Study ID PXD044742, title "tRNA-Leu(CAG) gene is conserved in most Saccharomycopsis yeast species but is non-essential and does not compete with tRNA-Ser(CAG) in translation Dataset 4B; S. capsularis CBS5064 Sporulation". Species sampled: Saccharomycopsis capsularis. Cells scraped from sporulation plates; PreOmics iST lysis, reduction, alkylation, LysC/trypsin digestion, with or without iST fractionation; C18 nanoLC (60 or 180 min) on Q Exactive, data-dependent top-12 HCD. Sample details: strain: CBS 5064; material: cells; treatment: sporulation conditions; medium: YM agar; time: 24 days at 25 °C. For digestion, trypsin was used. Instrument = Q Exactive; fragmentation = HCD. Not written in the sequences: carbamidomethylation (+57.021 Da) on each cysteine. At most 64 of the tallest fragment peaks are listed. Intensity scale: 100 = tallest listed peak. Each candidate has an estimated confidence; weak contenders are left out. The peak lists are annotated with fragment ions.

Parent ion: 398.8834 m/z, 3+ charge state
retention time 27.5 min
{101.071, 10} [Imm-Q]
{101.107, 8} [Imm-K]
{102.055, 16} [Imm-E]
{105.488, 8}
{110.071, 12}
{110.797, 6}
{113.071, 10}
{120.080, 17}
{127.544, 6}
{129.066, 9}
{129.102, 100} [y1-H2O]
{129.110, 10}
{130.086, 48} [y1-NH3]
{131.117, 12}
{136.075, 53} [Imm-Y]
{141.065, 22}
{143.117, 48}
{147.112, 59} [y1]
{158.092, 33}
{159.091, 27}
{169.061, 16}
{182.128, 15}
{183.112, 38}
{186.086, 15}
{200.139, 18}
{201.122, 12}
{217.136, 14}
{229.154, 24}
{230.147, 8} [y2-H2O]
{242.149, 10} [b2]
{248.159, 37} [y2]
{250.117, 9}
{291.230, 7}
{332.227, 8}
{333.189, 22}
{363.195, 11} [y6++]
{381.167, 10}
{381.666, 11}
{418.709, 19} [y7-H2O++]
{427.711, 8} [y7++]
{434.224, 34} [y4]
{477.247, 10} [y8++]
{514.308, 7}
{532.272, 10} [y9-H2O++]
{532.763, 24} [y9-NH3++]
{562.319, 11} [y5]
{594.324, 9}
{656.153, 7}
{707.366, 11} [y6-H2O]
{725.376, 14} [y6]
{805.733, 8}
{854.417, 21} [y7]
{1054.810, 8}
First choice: IQVEYKGETK (prob. 99%)
Mods: none | Monoisotopic mass: 1193.6292 Da | Bonds covered: 7 of 9 | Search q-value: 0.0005 | Source protein: Hsp70 family ATPase (DASC09_040160, A0AAV5QQ49) | Location: 102-111 | Residues the ladder does not order: I1-Q2, G7-E8